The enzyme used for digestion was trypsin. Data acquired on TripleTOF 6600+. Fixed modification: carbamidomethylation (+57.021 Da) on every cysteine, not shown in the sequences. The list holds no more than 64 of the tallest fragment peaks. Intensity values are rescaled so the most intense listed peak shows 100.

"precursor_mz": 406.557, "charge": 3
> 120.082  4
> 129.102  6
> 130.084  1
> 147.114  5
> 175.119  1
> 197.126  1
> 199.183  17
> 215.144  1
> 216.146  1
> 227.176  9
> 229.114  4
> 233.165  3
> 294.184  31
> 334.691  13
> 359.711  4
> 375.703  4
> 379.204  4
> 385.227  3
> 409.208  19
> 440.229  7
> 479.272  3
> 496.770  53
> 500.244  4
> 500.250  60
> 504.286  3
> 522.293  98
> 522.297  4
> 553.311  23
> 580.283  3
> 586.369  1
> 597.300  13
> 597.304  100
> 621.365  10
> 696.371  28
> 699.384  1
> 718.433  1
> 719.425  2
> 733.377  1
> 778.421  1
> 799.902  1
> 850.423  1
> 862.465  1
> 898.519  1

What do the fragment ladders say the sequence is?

The precursor, m/z 406.557 with charge state 3+, has neutral mass 1216.649 Da.

Reading the y ions from the C-terminus, with water plus a proton (19.018) as the start:
y1 147.114: +128.096 = K
y2 294.184: +147.070 = F
y3 409.208: +115.024 = D
y4 522.293: +113.085 = L/I
y5 621.365: +99.072 = V
The last y ion falls 596.29 short of MH+, which corresponds to a stretch that the mass alone does not identify

b ions: N-terminus first, starting mass one proton (1.007):
b? 385.227: +384.220 = a stretch that the mass alone does not identify
b? 500.244: +115.017 = D
b? 597.300: +97.056 = P
b? 696.371: +99.071 = V

What the steps support is [384.220 Da]DPVLDFK; they leave the rest open. Read L as L or I.

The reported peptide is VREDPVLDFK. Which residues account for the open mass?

384.220 Da is VRE, whose residues add up to 384.212.
Peptide mass: 1216.645 Da (calculated).

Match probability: 99%
Fragment assignments: 120.08 Imm-F | 129.10 y1-H2O | 130.08 y1-NH3 | 147.11 y1 | 294.18 y2 | 359.71 y6^2+ | 385.23 b3 | 409.21 y3 | 500.24 b4 | 504.29 y4-H2O | 522.29 y4 | 580.28 b5-NH3 | 597.30 b5 | 621.37 y5 | 696.37 b6